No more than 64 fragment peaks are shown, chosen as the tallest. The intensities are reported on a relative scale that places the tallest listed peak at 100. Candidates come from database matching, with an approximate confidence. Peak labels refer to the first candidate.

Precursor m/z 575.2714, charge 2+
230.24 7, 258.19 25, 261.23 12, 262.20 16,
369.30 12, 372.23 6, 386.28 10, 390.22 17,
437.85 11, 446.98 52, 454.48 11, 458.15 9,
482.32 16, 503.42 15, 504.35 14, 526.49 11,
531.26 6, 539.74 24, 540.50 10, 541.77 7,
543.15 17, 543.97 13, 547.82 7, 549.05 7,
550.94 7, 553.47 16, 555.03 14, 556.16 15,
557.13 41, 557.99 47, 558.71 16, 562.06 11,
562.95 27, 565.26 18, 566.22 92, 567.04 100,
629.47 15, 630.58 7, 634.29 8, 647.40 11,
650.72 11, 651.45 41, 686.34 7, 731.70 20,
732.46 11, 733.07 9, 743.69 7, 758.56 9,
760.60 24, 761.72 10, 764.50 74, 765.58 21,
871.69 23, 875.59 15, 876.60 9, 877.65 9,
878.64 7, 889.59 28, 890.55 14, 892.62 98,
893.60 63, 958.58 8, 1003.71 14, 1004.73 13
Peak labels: {"a2": 230.24, "b2": 258.19, "y2": 261.23, "b3-17": 369.30, "y3-18": 372.23, "b3": 386.28, "y3": 390.22, "y7(2+)": 446.98, "b4-18": 482.32, "y4": 503.42, "parent-18(2+)": 566.22, "b5-18": 629.47, "b5-18 iso1": 630.58, "b5": 647.40, "b6": 760.60, "b6 iso1": 761.72, "y6": 764.50, "y6 iso1": 765.58, "b7": 889.59, "b7 iso1": 890.55, "y7": 892.62, "y7 iso1": 893.60, "b8": 1003.71}
Best match: AWQNM(+15.99)IENK
Assignment confidence: 0.99
Molecular formula: C49H76N14O16S
Error: -0.2 ppm
Precursor neutral mass: 1148.528 Da
Residues the ladder does not order: A1-W2, N4-M5

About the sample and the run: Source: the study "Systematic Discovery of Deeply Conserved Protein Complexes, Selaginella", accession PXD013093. In terms of species, the sample is from Selaginella moellendorffii. Sample details: run type: fraction series; material: green tissue; extract: native protein extract, size exclusion chromatography; fraction: SEC fraction 03. Proteins were cut into peptides with trypsin. Spectra were acquired on Orbitrap Fusion Lumos. MS2 resolution: low (0.5 m/z tolerance).